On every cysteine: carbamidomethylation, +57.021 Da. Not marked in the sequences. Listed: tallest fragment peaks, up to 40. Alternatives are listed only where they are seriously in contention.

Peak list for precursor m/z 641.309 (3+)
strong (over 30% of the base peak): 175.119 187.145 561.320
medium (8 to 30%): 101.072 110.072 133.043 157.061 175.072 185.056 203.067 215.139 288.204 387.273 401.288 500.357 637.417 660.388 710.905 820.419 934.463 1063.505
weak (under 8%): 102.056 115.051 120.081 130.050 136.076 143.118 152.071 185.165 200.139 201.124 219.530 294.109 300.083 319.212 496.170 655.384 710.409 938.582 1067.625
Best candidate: DSDSK(gg)LVENCVCLLR (99%)
Share of listed intensity explained: 44%; Bond coverage: 9 of 14; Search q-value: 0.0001; Order not fixed by the main ion series: D1-S2, D3-V7
Peaks accounted for:
m/z 561.320: y4
m/z 175.119: y1
m/z 175.072: a2
m/z 203.067: b2
m/z 660.388: y5
m/z 288.204: y2
m/z 401.288: y3
m/z 820.419: y6
m/z 133.043: immonium C(cam)
m/z 185.056: b2-H2O
m/z 934.463: y7
m/z 1063.505: y8
m/z 300.083: b3-H2O
m/z 102.056: immonium E

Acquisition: The sample derives from Homo sapiens. Sample details: strain: U2OS; material: cells; treatment: MG132 (proteasome inhibitor); dose: 10 µM; time: 4 h; medium: DMEM with 10% fetal bovine serum; extract: diGly (K-ε-GG) antibody enrichment; fraction: pool P2. Digestion of the proteins employed trypsin. Note that the data were acquired on Q Exactive with HCD fragmentation.